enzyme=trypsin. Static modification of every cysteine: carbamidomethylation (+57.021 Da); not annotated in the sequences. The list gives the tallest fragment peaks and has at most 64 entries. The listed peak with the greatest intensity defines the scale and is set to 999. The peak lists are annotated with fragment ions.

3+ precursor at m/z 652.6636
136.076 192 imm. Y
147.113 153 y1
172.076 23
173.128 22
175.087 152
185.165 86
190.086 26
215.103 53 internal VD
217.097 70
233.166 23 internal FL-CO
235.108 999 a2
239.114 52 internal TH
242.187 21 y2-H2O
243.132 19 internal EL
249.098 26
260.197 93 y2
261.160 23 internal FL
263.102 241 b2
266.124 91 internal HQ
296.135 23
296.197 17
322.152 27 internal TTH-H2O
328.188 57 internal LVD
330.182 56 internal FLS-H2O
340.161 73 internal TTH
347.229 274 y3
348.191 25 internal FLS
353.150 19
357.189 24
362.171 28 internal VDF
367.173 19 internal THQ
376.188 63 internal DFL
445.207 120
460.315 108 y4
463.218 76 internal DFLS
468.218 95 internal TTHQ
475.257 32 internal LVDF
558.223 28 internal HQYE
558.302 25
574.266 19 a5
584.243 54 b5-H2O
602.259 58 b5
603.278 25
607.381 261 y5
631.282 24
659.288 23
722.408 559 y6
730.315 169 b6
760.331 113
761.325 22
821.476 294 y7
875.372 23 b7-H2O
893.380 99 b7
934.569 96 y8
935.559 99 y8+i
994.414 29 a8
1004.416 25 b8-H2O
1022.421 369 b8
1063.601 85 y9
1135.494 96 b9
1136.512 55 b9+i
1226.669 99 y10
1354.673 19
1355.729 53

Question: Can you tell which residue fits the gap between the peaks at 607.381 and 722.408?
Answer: The observed gap, 115.027, agrees with the residue mass of aspartate (D), 115.027.

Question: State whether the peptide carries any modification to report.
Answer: No, there is none to report.

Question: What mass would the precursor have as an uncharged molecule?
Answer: The calculation (m/z − 1.00728) × 3 returns 1954.969 Da.

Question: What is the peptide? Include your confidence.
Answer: {"DFTTHQYELVDFLSLK": "99%"}